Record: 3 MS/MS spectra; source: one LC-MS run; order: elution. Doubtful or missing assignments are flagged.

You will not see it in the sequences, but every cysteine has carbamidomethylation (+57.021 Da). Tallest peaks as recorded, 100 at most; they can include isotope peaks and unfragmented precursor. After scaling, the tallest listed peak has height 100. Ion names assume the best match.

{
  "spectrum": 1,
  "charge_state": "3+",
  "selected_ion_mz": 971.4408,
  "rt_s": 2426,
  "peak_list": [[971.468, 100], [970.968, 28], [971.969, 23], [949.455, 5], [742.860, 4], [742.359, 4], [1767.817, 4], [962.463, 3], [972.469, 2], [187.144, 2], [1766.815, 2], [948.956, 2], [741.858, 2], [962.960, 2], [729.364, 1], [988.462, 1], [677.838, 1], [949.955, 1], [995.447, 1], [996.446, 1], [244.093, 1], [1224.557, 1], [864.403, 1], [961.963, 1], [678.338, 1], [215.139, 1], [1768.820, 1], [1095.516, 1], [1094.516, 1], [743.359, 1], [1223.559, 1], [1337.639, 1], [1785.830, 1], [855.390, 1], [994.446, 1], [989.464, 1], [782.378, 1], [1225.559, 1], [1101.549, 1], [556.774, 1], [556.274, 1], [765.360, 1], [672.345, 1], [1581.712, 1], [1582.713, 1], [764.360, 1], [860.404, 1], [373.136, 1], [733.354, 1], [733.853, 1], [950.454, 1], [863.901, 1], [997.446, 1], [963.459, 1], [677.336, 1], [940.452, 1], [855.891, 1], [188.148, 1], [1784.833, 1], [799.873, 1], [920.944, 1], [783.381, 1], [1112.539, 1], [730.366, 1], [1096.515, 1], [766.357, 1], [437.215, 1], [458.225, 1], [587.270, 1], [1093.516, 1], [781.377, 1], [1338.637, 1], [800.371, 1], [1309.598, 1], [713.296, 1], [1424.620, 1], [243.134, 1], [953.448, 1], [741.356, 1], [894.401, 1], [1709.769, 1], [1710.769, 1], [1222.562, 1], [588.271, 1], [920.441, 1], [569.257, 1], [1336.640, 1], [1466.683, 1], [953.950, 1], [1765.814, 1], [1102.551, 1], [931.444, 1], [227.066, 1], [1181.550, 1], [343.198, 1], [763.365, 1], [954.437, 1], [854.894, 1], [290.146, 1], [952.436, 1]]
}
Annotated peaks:
672.345	y7
729.364	y8
860.404	y9
931.444	y10
988.462	y11
1101.549	y12
730.366	y8 isotope
989.464	y11 isotope
1102.551	y12 isotope
Sequence: SGEPLM(+15.99)SDMHPSPEGEILGAMGPAASGNR via the M+1 peak
ID confidence: tentative
Not ruled out: SGEPLMSDM(+15.99)HPSPEGEILGAMGPAASGNR via the M+1 peak, speculative
Too few site-determining ions to place the modification firmly.
Precursor neutral mass: 2911.301 Da (M+1 peak)

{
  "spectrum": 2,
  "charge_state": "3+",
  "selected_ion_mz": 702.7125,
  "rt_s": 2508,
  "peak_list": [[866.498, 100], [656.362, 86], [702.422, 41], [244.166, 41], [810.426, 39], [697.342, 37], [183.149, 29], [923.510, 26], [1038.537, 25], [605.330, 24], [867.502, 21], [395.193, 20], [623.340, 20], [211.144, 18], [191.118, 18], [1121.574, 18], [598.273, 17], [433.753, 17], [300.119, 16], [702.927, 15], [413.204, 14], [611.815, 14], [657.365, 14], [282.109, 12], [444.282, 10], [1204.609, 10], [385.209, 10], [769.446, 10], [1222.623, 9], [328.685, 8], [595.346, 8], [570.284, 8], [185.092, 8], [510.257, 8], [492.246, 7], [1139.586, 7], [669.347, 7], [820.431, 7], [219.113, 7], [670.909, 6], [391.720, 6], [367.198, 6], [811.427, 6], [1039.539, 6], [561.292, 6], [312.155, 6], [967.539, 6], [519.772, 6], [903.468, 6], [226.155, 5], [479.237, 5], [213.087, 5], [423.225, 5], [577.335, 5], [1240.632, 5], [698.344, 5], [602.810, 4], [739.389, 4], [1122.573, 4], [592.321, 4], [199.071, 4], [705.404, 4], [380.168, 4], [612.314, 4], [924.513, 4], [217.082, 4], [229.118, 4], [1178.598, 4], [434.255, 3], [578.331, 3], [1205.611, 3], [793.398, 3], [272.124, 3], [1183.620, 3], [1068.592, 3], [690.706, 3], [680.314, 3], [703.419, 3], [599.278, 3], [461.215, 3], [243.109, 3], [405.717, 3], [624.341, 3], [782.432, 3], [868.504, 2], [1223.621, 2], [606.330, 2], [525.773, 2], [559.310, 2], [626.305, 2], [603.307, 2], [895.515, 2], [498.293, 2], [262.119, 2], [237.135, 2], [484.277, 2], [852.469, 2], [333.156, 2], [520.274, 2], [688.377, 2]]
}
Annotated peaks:
244.166	y2
444.282	y4
559.310	y5
656.362	y6
328.685	y6²⁺
769.446	y7
866.498	y8
433.753	y8²⁺
967.539	y9
484.277	y9²⁺
1068.592	y10
1183.620	y11
705.404	y13²⁺
219.113	b2
333.156	b3
461.215	b4
598.273	b5
697.342	b6
810.426	b7
405.717	b7²⁺
923.510	b8
1038.537	b9
519.772	b9²⁺
1139.586	b10
1240.632	b11
669.347	b12²⁺
226.155	y2-H2O
680.314	b6-NH3
793.398	b7-NH3
1121.574	b10-H2O
561.292	b10-H2O²⁺
1222.623	b11-H2O
611.815	b11-H2O²⁺
191.118	a2
782.432	a7
895.515	a8
183.149	int PL-CO
185.092	int PD-CO
199.071	int DT-H2O
211.144	int PL
213.087	int PD
217.082	int DT
229.118	int LD
237.135	int HV
243.109	int NQ
262.119	int FN
282.109	int PDS-H2O
300.119	int PDS
380.168	int NQH
413.204	int LPDS
423.225	int PLPD
479.237	int NQHV
510.257	int PLPDS
623.340	int PLPDSI
434.255	y8²⁺ isotope
520.274	b9²⁺ isotope
599.278	b5 isotope
612.314	b11-H2O²⁺ isotope
624.341	int PLPDSI isotope
657.365	y6 isotope
698.344	b6 isotope
811.427	b7 isotope
867.502	y8 isotope
868.504	y8 2nd isotope
924.513	b8 isotope
1039.539	b9 isotope
1122.573	b10-H2O isotope
1223.621	b11-H2O isotope
Sequence: AFNQHVLLDTTPLPDSIPK
ID confidence: firm
Modified residues: none
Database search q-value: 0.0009
From protein: NADH-ubiquinone oxidoreductase (CTHT_0010950, G0S0R3)
Location: 7-25
Precursor neutral mass: 2105.116 Da
Specificity: one end was not made by the enzyme
Order not shown by the fragments: A1-F2, S16-I17, P18-K19

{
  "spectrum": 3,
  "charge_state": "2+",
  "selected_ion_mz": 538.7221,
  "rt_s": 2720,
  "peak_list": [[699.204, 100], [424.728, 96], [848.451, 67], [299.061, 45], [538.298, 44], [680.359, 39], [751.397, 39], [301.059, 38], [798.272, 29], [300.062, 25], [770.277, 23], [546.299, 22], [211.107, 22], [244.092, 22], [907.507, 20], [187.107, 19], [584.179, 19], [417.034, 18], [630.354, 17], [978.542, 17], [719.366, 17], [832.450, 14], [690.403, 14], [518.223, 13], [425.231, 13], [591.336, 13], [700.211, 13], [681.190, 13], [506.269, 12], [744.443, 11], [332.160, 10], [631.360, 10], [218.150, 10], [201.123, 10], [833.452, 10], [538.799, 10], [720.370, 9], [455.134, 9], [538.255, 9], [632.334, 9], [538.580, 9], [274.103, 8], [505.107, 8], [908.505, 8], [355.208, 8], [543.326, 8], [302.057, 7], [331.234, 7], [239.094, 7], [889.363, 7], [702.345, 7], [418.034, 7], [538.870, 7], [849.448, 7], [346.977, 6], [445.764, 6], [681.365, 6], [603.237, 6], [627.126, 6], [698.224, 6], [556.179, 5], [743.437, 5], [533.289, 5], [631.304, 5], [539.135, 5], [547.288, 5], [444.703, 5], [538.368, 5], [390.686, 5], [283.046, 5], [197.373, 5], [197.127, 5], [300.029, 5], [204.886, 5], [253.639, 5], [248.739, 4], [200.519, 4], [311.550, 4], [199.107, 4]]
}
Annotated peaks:
187.107	b2
455.134	b4
584.179	b5
699.204	b6
798.272	b7
681.190	b6-H2O
556.179	a5
770.277	a7
700.211	b6 isotope
Sequence: SVEDEDVIF and an aluminium ion in place of three protons (+23.958 Da), position not fixed by the fragments
ID confidence: good
From protein: Vacuolar ATP synthase subunit d-like protein (CTHT_0033890, G0S621)
Location: 171-179
Precursor neutral mass: 1075.430 Da

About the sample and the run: Origin (species): Thermochaetoides thermophila. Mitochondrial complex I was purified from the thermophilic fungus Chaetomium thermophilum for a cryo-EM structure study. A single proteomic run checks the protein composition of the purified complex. Sample details: material: purified mitochondrial complex I. Protease for the digest: trypsin. Setup: Orbitrap Fusion Lumos, HCD.